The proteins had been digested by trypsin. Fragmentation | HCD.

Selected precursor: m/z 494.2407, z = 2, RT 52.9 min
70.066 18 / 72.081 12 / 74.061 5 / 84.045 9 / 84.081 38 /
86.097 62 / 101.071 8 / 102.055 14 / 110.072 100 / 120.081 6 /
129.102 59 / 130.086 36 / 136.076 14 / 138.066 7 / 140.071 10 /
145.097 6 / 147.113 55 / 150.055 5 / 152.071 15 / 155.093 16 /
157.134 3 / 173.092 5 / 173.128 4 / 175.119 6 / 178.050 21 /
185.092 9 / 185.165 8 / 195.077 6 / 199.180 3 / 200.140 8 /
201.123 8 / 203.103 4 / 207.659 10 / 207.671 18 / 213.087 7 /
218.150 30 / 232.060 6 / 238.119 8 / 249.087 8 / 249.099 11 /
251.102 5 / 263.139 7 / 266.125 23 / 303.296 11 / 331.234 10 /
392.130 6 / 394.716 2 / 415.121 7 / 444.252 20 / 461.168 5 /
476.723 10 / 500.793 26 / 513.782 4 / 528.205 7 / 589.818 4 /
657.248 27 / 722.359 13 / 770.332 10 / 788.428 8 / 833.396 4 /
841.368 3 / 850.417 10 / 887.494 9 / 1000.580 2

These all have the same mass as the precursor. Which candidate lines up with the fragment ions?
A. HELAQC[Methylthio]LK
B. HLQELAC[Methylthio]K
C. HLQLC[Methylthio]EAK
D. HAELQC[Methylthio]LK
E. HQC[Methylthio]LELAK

E
The counts of b and y ions that match are 3 for A, 3 for B, 5 for C, 3 for D and 11 for E.

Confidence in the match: 0.99
Matched peaks: y1 147.113, y2 218.150, y3 331.234, y6 722.359, y7 850.417, b2 266.125, b3 415.121, b4 528.205, b5 657.248, b6 770.332, b7 841.368, y1-H2O 129.102, y1-NH3 130.086, y2-H2O 200.140, y2-NH3 201.123, y7-NH3 833.396, b2-NH3 249.099, int C[Methylthio]LE 392.130, E-H2O immonium 84.045, K-NH3 immonium 84.081, L/I immonium 86.097, Q immonium 101.071, E immonium 102.055, H immonium 110.072